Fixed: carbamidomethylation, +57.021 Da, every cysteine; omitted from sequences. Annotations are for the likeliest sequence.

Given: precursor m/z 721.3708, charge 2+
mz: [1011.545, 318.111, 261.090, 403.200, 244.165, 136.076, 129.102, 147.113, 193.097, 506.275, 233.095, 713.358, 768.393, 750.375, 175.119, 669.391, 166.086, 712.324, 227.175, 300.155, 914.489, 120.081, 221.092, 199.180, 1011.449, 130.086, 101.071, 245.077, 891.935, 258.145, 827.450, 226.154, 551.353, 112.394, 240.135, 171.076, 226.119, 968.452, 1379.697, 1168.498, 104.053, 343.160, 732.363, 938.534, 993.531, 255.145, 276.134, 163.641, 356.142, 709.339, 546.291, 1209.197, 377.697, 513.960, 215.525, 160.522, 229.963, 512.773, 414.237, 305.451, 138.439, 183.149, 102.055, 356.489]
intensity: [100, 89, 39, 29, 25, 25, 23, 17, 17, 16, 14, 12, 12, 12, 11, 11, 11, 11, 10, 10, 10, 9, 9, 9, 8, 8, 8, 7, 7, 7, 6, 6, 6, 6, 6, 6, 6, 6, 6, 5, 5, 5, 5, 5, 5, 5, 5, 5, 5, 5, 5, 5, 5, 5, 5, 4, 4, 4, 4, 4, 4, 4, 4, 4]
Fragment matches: y1 +K 147.113, y2 +P 244.165, y6 669.391, y8++ +GT 414.237, y9 +S 914.489, y10 +P 1011.545, y10++ 506.275, b2 +ME 261.090, b3 +G 318.111, y1-H2O 129.102, y1-NH3 130.086, y2-H2O 226.154, y10-H2O 993.531, a2 233.095, internal-PQ 226.119, internal-EGL 300.155, internal-PSGT 343.160, Q immonium 101.071, E immonium 102.055, M immonium 104.053
Interpretation: MEGLPSGTPQSLPK
Assignment confidence: confident, 99%
Modifications: none
Error: -0.8 ppm
Intensity explained: 54%
Bond coverage: 8 of 13
Source protein: Protein piccolo (PCLO, Q9Y6V0)
Protein positions: 1295-1308
Observed mass: 1440.727 Da
Order not shown by the fragments: M1-E2, G7-T8, P9-L12

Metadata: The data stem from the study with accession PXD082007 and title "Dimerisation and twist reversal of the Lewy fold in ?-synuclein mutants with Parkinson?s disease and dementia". Sample origin: Homo sapiens. Sample conditions: material: brain; extract: sarkosyl-insoluble fraction; clinical group: Parkinson's disease; method: label-free LC-MS/MS, Q Exactive Plus. Proteins were subjected to digestion with trypsin. Fragment ions were generated by HCD.